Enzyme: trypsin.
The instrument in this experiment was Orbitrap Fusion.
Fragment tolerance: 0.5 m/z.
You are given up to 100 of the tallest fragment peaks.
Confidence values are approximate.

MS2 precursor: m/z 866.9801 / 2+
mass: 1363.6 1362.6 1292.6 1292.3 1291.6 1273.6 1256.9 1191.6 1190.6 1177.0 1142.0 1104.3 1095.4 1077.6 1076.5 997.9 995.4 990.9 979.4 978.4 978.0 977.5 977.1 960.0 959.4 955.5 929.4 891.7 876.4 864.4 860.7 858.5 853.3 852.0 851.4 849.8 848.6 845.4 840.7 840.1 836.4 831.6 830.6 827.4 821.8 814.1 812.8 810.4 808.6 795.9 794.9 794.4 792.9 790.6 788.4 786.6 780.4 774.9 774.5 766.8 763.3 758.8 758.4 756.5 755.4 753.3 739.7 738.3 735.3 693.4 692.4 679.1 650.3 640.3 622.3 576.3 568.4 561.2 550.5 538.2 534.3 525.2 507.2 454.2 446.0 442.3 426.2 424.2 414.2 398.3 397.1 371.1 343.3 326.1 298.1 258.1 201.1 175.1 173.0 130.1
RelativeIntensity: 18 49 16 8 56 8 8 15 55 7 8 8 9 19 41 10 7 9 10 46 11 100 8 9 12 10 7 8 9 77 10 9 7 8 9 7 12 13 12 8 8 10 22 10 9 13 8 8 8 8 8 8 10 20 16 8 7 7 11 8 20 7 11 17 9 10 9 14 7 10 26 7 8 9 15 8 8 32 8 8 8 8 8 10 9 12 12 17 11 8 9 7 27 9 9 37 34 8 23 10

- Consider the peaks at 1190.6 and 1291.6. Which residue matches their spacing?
  A difference of 101.0 is observed; it matches threonine (T), residue mass 101.0.

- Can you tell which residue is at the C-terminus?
  That is arginine (R).

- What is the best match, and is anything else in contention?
  TVGLATNVLTAMGMVVR (99%)

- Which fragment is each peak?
  173.0 is a2 | 175.1 is y1 | 201.1 is b2 | 258.1 is b3 | 343.3 is a4 | 371.1 is b4 | 414.2 is a5 | 424.2 is b5-H2O | 442.3 is b5 | 525.2 is b6-H2O | 561.2 is y5 | 640.3 is b7-NH3 | 692.4 is y6 | 693.4 is y6+i | 738.3 is b8-H2O or y14(2+) | 756.5 is b8 | 763.3 is y7 | 851.4 is b9-H2O | 864.4 is y8 | 959.4 is y9-H2O | 977.5 is y9 | 1076.5 is y10 | 1077.6 is y10+i | 1190.6 is y11 | 1191.6 is y11+i | 1273.6 is y12-H2O | 1291.6 is y12 | 1362.6 is y13 | 1363.6 is y13+i

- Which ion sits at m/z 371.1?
  m/z 371.1, ion b4, the first 4 residues (TVGL), charge 1+.